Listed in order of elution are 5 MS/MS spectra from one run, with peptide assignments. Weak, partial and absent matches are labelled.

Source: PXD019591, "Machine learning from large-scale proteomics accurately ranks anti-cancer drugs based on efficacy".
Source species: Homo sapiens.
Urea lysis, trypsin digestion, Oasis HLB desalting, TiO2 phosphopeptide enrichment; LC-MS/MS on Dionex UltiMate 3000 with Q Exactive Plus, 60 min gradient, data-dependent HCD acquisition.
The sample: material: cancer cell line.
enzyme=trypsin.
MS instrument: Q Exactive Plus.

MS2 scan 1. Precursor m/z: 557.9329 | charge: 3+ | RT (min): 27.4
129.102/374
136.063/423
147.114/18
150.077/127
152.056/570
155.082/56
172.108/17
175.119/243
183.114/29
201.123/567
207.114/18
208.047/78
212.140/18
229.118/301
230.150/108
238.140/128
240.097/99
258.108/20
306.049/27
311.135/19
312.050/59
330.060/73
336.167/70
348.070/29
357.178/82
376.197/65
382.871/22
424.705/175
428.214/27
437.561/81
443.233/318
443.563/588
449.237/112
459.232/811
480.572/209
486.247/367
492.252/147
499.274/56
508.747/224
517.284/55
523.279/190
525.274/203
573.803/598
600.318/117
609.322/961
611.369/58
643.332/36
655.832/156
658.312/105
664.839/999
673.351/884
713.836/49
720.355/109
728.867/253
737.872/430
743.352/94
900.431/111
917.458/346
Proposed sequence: VEQATKPS(+79.97)FESGRR, 0.95
Calculated mass: 1670.7777 Da | Mass error: -0.5 ppm | Bonds covered: 6 of 13 | Measured neutral mass: 1670.777 Da | Order not shown by the fragments: V1-E2, T5-S8, F9-E10, S11-R13
Fragment assignments: 175.119 -> y1 | 201.123 -> a2 | 212.140 -> internal TK-H2O | 229.118 -> b2 | 230.150 -> internal TK | 238.140 -> y4^2 | 240.097 -> internal EQ-H2O | 258.108 -> internal EQ | 357.178 -> b3 | 376.197 -> y6^2 | 428.214 -> b4 | 459.232 -> y8-H3PO4^2 | 523.279 -> y9-H3PO4^2 | 525.274 -> parent-H3PO4^3 | 573.803 -> y10-H3PO4^2 | 609.322 -> y11-H3PO4^2 | 658.312 -> y11^2 | 673.351 -> y12-H3PO4^2 | 737.872 -> y13-H3PO4^2 | 917.458 -> y8-H3PO4

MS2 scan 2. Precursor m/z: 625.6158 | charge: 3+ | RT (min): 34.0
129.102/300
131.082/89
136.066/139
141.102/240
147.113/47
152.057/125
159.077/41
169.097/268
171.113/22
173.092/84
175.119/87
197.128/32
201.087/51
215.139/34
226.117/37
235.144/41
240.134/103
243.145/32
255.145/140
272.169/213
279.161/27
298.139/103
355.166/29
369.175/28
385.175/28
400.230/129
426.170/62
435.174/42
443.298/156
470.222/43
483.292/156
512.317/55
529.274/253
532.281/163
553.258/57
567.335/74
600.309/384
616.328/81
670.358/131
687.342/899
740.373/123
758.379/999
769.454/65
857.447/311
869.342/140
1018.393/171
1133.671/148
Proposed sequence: NKTSTTS(+79.97)SMVASAEQPR, 0.25; NKTSTT(+79.97)SSMVASAEQPR, 0.25; NKTS(+79.97)TTSSMVASAEQPR, 0.20; NKTST(+79.97)TSSMVASAEQPR, 0.10
Measured neutral mass: 1873.826 Da
Fragment assignments for the leading candidate: 131.082 -> internal AS-CO | 159.077 -> internal AS | 171.113 -> internal VA | 173.092 -> internal AE-CO | 175.119 -> y1 | 201.087 -> internal AE | 226.117 -> b2-NH3 | 243.145 -> b2 | 255.145 -> y2-NH3 | 272.169 -> y2 | 400.230 -> y3 | 435.174 -> b8-H2O^2 | 529.274 -> y4 | 600.309 -> y5 | 687.342 -> y6 | 740.373 -> y7-H2O | 758.379 -> y7 | 857.447 -> y8 | 869.342 -> b8-H2O | 1018.393 -> b9

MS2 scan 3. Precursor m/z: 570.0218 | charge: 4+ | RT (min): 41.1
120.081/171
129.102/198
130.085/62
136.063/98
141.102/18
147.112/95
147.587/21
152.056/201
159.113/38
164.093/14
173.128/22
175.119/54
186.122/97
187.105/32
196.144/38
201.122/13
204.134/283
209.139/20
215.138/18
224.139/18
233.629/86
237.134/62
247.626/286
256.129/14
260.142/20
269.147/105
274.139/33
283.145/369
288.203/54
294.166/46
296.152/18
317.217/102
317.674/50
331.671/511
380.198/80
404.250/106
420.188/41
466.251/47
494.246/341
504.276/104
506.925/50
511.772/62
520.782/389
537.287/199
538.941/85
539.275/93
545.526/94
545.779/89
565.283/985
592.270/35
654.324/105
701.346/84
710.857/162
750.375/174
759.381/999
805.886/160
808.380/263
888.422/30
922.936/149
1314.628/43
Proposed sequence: HRAEAPPLEREDS(+79.97)GTFSLGK, 0.55; HRAEAPPLEREDSGT(+79.97)FSLGK, 0.40
Measured neutral mass: 2276.058 Da
Fragment assignments for the leading candidate: 120.081 -> immonium F | 129.102 -> y1-H2O | 130.085 -> y1-NH3 | 147.112 -> y1 | 147.587 -> b2^2 | 159.113 -> y3^2 | 173.128 -> internal SL-CO | 186.122 -> y2-H2O | 187.105 -> y2-NH3 | 201.122 -> internal SL | 204.134 -> y2 | 247.626 -> b4^2 | 274.139 -> b5-H2O^2 | 283.145 -> b5^2 | 294.166 -> b2 | 317.217 -> y3 | 331.671 -> b6^2 | 380.198 -> b7^2 | 404.250 -> y4 | 466.251 -> a4 | 494.246 -> b4 | 537.287 -> a5 | 545.526 -> parent-H3PO4^4 | 545.779 -> parent-H3PO4^4 isotope | 565.283 -> b5 | 701.346 -> b12^2 | 710.857 -> y13-H3PO4^2 | 759.381 -> b7 | 888.422 -> b16-H3PO4^2

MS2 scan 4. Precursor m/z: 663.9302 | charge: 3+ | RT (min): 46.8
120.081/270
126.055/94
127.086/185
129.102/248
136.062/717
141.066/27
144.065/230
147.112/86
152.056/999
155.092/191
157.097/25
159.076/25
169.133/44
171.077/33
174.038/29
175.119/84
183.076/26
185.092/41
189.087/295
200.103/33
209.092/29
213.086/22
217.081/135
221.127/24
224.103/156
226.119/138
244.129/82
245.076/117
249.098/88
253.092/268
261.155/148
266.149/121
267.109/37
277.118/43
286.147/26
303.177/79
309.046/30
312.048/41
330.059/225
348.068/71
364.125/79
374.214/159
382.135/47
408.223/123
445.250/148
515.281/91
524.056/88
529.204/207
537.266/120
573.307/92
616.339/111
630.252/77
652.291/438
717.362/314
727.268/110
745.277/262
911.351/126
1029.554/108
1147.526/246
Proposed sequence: DTFEHDPSES(+79.97)IDEFNK, 0.55; DTFEHDPS(+79.97)ESIDEFNK, 0.45
Measured neutral mass: 1988.769 Da
Fragment assignments for the leading candidate: 120.081 -> immonium F | 129.102 -> y1-H2O | 147.112 -> y1 | 189.087 -> a2 | 217.081 -> b2 | 244.129 -> y2-NH3 | 261.155 -> y2 | 364.125 -> internal EHD-H2O | 382.135 -> internal EHD | 408.223 -> y3 | 529.204 -> internal FEHD | 537.266 -> y4 | 630.252 -> b5 | 652.291 -> y5 | 745.277 -> b6 | 911.351 -> b8-H2O | 1147.526 -> y10-H3PO4

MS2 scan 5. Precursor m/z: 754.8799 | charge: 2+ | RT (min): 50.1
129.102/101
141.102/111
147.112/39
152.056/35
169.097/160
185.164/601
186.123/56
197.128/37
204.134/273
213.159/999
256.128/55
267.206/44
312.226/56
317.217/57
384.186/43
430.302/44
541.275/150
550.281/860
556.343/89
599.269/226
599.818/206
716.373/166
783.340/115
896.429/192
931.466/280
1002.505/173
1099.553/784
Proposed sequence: LVVPASQC(+57.02)GS(+79.97)LIGK, 0.98
Calculated mass: 1507.7470 Da | Mass error: -1.1 ppm | Bonds covered: 6 of 13 | Measured neutral mass: 1507.745 Da | Order not shown by the fragments: L1-V2, P4-S10
Fragment assignments: 129.102 -> y1-H2O | 141.102 -> internal PA-CO | 147.112 -> y1 | 169.097 -> internal PA | 185.164 -> a2 | 186.123 -> y2-H2O | 197.128 -> internal VP | 204.134 -> y2 | 213.159 -> b2 | 256.128 -> internal PAS | 312.226 -> b3 | 317.217 -> y3 | 384.186 -> internal PASQ | 430.302 -> y4 | 550.281 -> y11-H3PO4^2 | 556.343 -> y6-H3PO4 | 599.269 -> y11^2 | 599.818 -> y12-H3PO4^2 | 716.373 -> y7-H3PO4 | 931.466 -> y9-H3PO4 | 1002.505 -> y10-H3PO4 | 1099.553 -> y11-H3PO4